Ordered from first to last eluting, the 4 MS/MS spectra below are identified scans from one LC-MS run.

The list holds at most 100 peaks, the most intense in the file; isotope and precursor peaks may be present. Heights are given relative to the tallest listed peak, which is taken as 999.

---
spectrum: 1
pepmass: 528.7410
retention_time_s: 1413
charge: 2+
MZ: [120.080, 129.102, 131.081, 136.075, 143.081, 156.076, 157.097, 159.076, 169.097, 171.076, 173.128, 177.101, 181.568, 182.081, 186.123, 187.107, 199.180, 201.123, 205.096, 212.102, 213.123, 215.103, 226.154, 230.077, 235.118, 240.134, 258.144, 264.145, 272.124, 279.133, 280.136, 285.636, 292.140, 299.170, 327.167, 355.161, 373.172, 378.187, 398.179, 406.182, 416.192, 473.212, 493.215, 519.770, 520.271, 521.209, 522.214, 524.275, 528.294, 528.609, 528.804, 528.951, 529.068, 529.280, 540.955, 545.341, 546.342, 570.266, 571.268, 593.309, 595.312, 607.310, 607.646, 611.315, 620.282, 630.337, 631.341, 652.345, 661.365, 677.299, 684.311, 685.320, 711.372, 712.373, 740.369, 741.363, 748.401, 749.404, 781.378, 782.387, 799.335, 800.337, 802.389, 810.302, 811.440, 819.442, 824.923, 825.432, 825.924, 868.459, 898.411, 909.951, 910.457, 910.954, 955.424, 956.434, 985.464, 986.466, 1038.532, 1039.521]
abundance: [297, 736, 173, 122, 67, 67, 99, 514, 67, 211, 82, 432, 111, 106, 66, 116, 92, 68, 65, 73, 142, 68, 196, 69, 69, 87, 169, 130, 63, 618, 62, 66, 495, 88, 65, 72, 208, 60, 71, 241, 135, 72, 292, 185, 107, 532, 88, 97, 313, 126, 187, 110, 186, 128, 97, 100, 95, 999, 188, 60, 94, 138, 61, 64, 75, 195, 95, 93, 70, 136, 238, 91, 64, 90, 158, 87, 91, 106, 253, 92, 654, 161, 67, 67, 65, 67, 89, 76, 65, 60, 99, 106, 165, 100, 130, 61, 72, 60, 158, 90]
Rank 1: TGVDNPGHPY
Estimated confidence: high
Annotation: a2 131.081 | imm. Y 136.075 | b2 159.076 | y1 182.081 | b3-H2O 240.134 | b3 258.144 | internal GVD 272.124 | y2 279.133 | y2+i 280.136 | y5²⁺ 285.636 | internal PGH 292.140 | b4-H2O 355.161 | b4 373.172 | y3-H2O 398.179 | internal NPGH 406.182 | y3 416.192 | y4 473.212 | y5 570.266 | y5+i 571.268 | y6 684.311 | y6+i 685.320 | y7 799.335 | y7+i 800.337 | y8 898.411 | y9 955.424 | y9+i 956.434

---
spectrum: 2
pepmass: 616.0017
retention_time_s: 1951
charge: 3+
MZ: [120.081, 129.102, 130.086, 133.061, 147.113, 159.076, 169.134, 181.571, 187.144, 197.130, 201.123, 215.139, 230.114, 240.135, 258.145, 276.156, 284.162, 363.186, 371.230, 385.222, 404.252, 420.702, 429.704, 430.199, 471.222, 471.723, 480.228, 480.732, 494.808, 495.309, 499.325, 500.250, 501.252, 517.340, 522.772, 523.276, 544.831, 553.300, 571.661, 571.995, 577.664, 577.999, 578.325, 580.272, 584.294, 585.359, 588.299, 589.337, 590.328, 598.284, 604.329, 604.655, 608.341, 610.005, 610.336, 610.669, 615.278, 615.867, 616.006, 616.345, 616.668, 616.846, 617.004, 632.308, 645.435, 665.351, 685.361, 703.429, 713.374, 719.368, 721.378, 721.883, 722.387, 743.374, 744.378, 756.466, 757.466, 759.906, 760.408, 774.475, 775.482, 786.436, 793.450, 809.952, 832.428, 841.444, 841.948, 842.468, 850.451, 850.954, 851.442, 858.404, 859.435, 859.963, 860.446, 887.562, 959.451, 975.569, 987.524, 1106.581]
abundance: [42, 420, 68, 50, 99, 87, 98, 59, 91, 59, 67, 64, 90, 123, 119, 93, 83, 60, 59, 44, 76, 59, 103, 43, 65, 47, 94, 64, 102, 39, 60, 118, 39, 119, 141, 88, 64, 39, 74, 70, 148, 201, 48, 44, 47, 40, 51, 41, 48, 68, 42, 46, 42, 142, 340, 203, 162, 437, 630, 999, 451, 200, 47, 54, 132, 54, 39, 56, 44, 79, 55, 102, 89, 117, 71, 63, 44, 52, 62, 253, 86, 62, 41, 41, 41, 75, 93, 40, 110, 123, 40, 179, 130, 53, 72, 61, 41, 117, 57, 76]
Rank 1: DLRDDKDTIEKLKEK
Estimated confidence: high
Annotation: y1-H2O 129.102 | y1-NH3 130.086 | y1 147.113 | internal TI-CO 187.144 | internal TI-H2O 197.130 | a2 201.123 | internal TI 215.139 | y2-H2O 258.145 | y2 276.156 | b6-H2O²⁺ 363.186 | internal IEK 371.230 | b3 385.222 | y3 404.252 | b7-H2O²⁺ 420.702 | b7²⁺ 429.704 | b8-H2O²⁺ 471.222 | b8-H2O²⁺+i 471.723 | b8²⁺ 480.228 | b8²⁺+i 480.732 | y8²⁺ 494.808 | y8²⁺+i 495.309 | y4-H2O 499.325 | b4 500.250 | b4+i 501.252 | y4 517.340 | y14³⁺ 577.664 | y14³⁺+i 577.999 | precursor-H2O³⁺ 610.005 | precursor-NH3³⁺ 610.336 | precursor-NH3³⁺+i 610.669 | precursor³⁺ 616.006 | precursor³⁺+i 616.345 | y5 645.435 | b12-NH3²⁺ 713.374 | b12²⁺ 721.883 | b12²⁺+i 722.387 | b6 743.374 | b6+i 744.378 | y6-H2O 756.466 | y6-H2O+i 757.466 | y6 774.475 | y6+i 775.482 | b14-H2O²⁺ 841.444 | b14-NH3²⁺ 841.948 | b14²⁺ 850.451 | b14²⁺+i 850.954 | b7 858.404 | y7 887.562 | b8 959.451

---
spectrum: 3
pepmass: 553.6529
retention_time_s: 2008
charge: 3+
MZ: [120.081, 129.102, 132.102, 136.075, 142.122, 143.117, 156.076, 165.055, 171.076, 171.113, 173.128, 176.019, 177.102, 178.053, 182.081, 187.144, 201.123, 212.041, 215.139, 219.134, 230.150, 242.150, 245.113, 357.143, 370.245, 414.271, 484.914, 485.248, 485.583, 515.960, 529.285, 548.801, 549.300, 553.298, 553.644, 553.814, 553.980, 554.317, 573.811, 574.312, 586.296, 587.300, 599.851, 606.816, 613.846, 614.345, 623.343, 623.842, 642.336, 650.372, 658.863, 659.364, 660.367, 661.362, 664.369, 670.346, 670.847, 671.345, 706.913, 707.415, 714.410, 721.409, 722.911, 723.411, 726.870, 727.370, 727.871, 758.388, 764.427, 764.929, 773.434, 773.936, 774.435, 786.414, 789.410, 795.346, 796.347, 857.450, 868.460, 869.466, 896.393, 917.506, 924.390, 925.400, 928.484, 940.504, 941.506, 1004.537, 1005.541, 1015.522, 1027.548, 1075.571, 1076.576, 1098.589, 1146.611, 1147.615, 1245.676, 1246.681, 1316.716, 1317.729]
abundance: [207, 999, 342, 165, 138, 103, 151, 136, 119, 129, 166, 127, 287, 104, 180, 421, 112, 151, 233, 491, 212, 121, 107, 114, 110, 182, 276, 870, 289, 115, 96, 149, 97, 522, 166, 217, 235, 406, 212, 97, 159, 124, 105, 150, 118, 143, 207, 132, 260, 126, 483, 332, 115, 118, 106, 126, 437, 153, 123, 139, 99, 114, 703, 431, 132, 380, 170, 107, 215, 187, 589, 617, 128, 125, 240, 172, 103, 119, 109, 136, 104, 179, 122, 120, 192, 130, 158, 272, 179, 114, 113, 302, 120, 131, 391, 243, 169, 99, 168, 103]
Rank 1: ITKAVAASKERN(+0.98)GLSL
Estimated confidence: high
Annotation: y1 132.102 | a2 187.144 | y2-H2O 201.123 | b2 215.139 | y2 219.134 | internal AVA 242.150 | internal KAVA 370.245 | b4 414.271 | y15³⁺ 515.960 | y10-H2O²⁺ 529.285 | y11²⁺ 573.811 | y11²⁺+i 574.312 | y12²⁺ 623.343 | y12²⁺+i 623.842 | y13²⁺ 658.863 | y13²⁺+i 659.364 | b13²⁺ 664.369 | y14²⁺ 722.911 | y14²⁺+i 723.411 | b15²⁺ 764.427 | b15²⁺+i 764.929 | y15²⁺ 773.434 | y15²⁺+i 773.936 | y15²⁺+2i 774.435 | y7 789.410 | y8 917.506 | y9 1004.537 | y9+i 1005.541 | y10 1075.571 | y10+i 1076.576 | y11 1146.611 | y11+i 1147.615 | y12 1245.676 | y12+i 1246.681 | y13 1316.716 | y13+i 1317.729

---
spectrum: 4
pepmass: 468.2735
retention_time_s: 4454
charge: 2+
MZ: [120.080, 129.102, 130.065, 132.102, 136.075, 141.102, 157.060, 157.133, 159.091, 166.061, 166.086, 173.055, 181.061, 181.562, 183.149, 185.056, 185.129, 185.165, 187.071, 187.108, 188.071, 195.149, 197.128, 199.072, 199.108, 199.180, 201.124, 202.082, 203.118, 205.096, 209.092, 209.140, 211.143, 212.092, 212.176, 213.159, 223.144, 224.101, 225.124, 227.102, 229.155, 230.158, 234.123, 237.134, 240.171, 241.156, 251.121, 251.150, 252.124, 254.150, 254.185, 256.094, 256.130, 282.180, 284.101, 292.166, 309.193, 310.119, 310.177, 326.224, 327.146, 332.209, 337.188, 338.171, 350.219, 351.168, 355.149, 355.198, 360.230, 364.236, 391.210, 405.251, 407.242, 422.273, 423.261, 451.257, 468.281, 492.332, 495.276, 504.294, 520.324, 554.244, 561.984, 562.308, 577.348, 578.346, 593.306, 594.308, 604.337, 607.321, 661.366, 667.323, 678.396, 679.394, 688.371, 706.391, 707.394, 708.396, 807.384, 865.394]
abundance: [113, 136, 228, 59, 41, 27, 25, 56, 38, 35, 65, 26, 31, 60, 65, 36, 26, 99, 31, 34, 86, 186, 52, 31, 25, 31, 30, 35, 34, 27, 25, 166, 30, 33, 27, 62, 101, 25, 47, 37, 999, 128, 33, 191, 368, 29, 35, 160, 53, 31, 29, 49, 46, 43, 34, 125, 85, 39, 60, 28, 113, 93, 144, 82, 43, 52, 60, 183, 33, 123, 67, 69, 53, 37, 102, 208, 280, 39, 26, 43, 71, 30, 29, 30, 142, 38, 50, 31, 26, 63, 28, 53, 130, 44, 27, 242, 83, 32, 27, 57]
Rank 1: HVLGLGEPL with an M+1 precursor
Estimated confidence: high
Annotation: y1 132.102 | a2 209.140 | y2-H2O 211.143 | y2 229.155 | y2+i 230.158 | b2 237.134 | b3-H2O 332.209 | b3 350.219 | b4 407.242 | a5 492.332 | b5 520.324 | b6 577.348 | b6+i 578.346 | a7 678.396 | a7+i 679.394 | b7-H2O 688.371 | b7 706.391 | b7+i 707.394 | b7+2i 708.396

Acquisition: In terms of species, the sample is from Homo sapiens. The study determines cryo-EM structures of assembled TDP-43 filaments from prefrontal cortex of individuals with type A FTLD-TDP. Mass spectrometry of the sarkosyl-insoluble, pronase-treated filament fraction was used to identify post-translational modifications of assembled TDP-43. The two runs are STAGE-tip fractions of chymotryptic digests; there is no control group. Proteolytic enzyme: chymotrypsin. The spectra come from Orbitrap Eclipse, and fragmentation was by HCD.